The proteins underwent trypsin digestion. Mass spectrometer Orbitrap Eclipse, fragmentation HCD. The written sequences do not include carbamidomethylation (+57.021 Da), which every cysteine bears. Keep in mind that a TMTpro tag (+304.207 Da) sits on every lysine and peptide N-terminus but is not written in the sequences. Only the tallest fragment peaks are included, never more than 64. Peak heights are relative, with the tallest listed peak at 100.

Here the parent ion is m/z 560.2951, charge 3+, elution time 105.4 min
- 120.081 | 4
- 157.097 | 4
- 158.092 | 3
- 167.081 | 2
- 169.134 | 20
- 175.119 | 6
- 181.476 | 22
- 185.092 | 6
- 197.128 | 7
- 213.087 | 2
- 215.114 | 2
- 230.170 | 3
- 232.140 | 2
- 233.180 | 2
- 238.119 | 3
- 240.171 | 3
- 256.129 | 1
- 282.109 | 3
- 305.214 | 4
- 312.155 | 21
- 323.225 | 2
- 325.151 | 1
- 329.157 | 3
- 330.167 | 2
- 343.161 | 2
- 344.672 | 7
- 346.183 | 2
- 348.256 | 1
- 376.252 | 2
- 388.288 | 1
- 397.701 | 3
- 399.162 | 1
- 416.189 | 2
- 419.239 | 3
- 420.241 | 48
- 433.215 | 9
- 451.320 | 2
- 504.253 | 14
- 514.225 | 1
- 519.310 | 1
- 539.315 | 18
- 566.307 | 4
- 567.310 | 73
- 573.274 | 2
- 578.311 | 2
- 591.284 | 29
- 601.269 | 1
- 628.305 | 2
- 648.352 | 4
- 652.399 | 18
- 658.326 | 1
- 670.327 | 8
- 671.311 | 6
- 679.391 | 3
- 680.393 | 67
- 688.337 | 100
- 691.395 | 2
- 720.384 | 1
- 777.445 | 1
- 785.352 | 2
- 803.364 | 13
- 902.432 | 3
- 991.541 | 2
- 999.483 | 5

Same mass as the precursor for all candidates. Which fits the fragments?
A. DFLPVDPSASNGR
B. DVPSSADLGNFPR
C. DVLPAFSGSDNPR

DFLPVDPSASNGR, option A. Matching b and y ions: 16 for A, 4 for B and 3 for C.

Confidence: confident
Peak labels: 120.08 imm F, 157.10 PS-CO internal, 158.09 y1-NH3, 167.08 PS-H2O internal, 169.13 PV-CO internal, 175.12 y1, 185.09 PS internal, 197.13 PV internal, 213.09 DP internal, 215.11 y2-NH3, 232.14 y2, 238.12 PSA-H2O internal, 256.13 PSA internal, 305.21 intact tag, 312.16 PVD internal, 329.16 y3-NH3, 343.16 PSAS internal, 344.67 y7 2+, 346.18 y3, 416.19 y4-NH3, 420.24 b1, 433.22 y4, 504.25 y5, 514.23 PSASNG internal, 539.32 a2, 567.31 b2, 573.27 y6-H2O, 591.28 y6, 652.40 a3, 670.33 y7-H2O, 671.31 y7-NH3, 680.39 b3, 688.34 y7, 777.45 b4, 785.35 y8-H2O, 803.36 y8, 902.43 y9, 991.54 b6, 999.48 y10